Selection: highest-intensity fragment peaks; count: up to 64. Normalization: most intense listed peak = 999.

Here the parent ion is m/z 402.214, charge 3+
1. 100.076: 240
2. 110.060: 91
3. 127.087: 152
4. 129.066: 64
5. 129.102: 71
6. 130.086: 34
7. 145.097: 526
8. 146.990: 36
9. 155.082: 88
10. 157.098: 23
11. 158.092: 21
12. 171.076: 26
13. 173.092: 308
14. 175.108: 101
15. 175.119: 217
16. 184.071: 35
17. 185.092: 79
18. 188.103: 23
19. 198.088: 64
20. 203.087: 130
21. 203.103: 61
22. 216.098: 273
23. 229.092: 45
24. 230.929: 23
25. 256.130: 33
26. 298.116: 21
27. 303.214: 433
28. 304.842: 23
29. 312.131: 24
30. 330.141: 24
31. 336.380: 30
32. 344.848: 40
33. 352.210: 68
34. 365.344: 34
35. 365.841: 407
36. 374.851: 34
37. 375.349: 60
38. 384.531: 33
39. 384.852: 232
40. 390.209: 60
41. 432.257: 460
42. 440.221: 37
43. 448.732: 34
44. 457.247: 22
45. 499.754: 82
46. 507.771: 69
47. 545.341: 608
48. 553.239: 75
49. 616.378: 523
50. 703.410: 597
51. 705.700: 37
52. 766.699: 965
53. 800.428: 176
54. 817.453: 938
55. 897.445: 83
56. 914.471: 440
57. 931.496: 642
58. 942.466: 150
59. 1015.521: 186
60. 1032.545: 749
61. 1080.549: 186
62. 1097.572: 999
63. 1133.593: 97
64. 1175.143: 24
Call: ATTNNSALEKR (confidence 0.99)
Chemical formula: C48H85N17O19 | Calculated mass: 1203.6208 Da | Bond coverage: 10 of 10 | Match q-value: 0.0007 | Neutral mass: 1203.620 Da
Fragment matches:
mz,ion
145.10,a2
155.08,b2-H2O
158.09,y1-NH3
173.09,b2
175.11,TT-CO internal
175.12,y1
185.09,TT-H2O internal
188.10,TN-CO internal
198.09,TN-H2O internal
203.10,TT internal
216.10,TN internal
229.09,NN internal
256.13,b3-H2O
303.21,y2
312.13,TNN-H2O internal
330.14,TNN internal
344.85,y9^3+
352.21,y6^2+
432.26,y3
457.25,y8-H2O^2+
507.77,y9-H2O^2+
545.34,y4
616.38,y5
703.41,y6
800.43,y7-NH3
817.45,y7
914.47,y8-NH3
931.50,y8
1015.52,y9-NH3
1032.55,y9
1133.59,y10

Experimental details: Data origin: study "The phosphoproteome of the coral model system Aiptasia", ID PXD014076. Derived from Exaiptasia diaphana. Sample details: material: whole anemones; extract: TiO2 phosphopeptide enrichment after high pH fractionation. Protease: trypsin. Note that fragments of known charge are reported as if singly charged.